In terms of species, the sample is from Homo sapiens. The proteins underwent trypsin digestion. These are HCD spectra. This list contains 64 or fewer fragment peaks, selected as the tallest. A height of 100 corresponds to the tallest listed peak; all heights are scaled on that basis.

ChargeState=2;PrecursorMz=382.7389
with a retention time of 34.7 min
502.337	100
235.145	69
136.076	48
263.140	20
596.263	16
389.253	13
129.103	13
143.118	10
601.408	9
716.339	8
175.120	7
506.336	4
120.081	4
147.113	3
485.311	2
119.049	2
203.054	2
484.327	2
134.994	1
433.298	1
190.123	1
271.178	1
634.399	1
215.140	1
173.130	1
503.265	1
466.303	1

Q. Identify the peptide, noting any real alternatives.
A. YVITIR
Reliability: very likely

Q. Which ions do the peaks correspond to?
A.
mz,ion
175.120,y1 +R
389.253,y3 +TI
502.337,y4 +I
601.408,y5 +V
263.140,b2 +YV
271.178,y2-NH3
484.327,y4-H2O
485.311,y4-NH3
235.145,a2
215.140,int. IT
136.076,Y immonium